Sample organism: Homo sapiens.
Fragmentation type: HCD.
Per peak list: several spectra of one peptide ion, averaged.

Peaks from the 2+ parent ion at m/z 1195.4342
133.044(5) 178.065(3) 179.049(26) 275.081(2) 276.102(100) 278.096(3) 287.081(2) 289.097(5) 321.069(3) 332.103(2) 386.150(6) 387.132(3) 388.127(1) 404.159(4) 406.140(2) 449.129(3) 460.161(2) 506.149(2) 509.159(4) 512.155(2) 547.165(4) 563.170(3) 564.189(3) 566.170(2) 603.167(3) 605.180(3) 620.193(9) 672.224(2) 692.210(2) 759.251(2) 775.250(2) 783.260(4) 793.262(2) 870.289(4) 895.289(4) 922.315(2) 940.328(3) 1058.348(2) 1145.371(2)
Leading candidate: TGSC[Carbamidomethyl]C[Carbamidomethyl]GSTFSSLSYGGGC[Carbamidomethyl]C[Carbamidomethyl]QPC[Carbamidomethyl], probability 0.90
PTMs: carbamidomethylation on C4, carbamidomethylation on C5, carbamidomethylation on C18, carbamidomethylation on C19 and carbamidomethylation on C22
Elemental formula: C92H140N28O37S5
Calculated mass: 2388.8538 Da
Order not fixed by the main ion series: T1-C4, G6-L12, G15-C18
Peak identities: 179.049: y1, 276.102: y2, 404.159: y3, 564.189: y4, 895.289: y8, 1058.348: y9, 1145.371: y10, 406.140: b4, 566.170: b5, 386.150: y3-H2O, 387.132: y3-NH3, 547.165: y4-NH3, 388.127: b4-H2O, 605.180: b6-H2O, 692.210: b7-H2O, 793.262: b8-H2O, 940.328: b9-H2O, 275.081: int. GGC[Carbamidomethyl], 289.097: int. C[Carbamidomethyl]Q, 321.069: int. C[Carbamidomethyl]C[Carbamidomethyl], 332.103: int. GGGC[Carbamidomethyl], 449.129: int. C[Carbamidomethyl]C[Carbamidomethyl]Q, 506.149: int. GC[Carbamidomethyl]C[Carbamidomethyl]Q, 133.044: imm C(cam)